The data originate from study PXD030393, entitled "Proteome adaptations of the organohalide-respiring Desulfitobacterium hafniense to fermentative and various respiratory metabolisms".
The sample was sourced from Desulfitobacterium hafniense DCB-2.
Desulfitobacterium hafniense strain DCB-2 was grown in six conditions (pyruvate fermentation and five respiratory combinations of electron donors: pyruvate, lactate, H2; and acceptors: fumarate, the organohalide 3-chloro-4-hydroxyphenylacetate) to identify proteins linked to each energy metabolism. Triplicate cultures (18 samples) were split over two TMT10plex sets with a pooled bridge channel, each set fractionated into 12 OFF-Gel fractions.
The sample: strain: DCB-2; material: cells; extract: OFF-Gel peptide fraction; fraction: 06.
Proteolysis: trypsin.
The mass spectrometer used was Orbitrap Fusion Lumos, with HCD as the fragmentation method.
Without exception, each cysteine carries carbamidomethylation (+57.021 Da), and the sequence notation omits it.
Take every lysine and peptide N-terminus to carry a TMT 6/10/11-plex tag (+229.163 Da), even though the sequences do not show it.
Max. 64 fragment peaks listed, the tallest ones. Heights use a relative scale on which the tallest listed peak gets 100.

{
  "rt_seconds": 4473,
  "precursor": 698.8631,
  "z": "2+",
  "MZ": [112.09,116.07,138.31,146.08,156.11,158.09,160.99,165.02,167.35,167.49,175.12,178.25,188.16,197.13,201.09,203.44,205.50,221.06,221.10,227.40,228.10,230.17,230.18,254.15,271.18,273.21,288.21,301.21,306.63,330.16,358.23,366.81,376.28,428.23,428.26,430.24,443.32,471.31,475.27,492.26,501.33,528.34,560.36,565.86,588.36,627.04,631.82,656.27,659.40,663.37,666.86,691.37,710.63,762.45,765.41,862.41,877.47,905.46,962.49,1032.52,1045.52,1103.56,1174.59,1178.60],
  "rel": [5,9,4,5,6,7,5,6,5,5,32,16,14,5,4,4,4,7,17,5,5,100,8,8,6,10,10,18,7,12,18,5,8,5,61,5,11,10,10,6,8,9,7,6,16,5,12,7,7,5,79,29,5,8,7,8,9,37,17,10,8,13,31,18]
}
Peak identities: {"tag ion": 230.17, "prec-CH4SO^2": 666.86, "y4-CH4SO": 428.26, "b7": 905.46, "y1": 175.12, "b5": 691.37, "b2": 358.23, "b1": 301.21, "b8": 962.49, "a3": 443.32, "y2": 288.21, "b3": 471.31, "a1": 273.21, "y10-CH4SO": 1032.52, "b4": 528.34, "a7": 877.47, "y8-CH4SO": 862.41, "b9-CH4SO": 1045.52, "y1-NH3": 158.09, "y4": 492.26, "y2-NH3": 271.18, "a5": 663.37, "imm R-NH3": 112.09}
Peptide: AGLGM(+31.99)VDGM(+15.99)LR 90%
Calculated monoisotopic mass: 1395.7053 Da; Mass error: +4.5 ppm; Intensity explained: 60%; Protein match: Uracil phosphoribosyltransferase (upp, B8FZ68); Protein's organism: Desulfitobacterium hafniense; Observed mass: 1395.712 Da; Order not fixed by the main ion series: V6-D7